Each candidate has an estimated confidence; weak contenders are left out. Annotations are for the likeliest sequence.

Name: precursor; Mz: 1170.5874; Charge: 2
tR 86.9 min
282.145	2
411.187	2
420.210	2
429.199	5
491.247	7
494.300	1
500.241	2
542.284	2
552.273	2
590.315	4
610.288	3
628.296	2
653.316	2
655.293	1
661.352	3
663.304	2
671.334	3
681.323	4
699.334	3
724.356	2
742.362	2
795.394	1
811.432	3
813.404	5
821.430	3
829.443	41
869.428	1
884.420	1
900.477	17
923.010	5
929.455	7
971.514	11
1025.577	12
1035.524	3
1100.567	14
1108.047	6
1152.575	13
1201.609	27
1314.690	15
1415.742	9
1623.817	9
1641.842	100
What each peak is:
420.210  y4
429.199  int PTTE
491.247  y5
542.284  int PETLT
552.273  b7-18
590.315  y6
655.293  int PTTEPE
661.352  y7
671.334  a8
681.323  b8-18
699.334  b8
811.432  y9-18
821.430  y17(2+)
829.443  y9
900.477  y10
971.514  y11
1035.524  y21(2+)
1100.567  y12
1201.609  y13
1314.690  y14
1415.742  y15
1623.817  y17-18
1641.842  y17
Interpretation: AGAAPTTEPETLTEAAPAAVAGSEK [0.99]
Calculated mass: 2339.1492 Da
Precursor error: +4.7 ppm
Matched intensity: 80%
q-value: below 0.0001
Neutral mass: 2339.160 Da
Residues whose order the peaks leave open: A1-A4, P5-E8, P9-E10, P17-A18, G22-K25

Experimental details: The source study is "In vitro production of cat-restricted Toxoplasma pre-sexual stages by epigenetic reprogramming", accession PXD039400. The study's record names Homo sapiens and Toxoplasma gondii RH. Recorded for this sample: strain: RH AP2XII-1 mAID / AP2XI-2 mAID; material: infected human foreskin fibroblast cells; genotype: AP2XII-1 and AP2XI-2 conditional double knockdown (auxin-inducible degron); treatment: indole-3-acetic acid (AP2 depletion); time: 48 h; medium: DMEM with 10% fetal bovine serum. The digestion used trypsin. The peptides were measured on Q Exactive HF.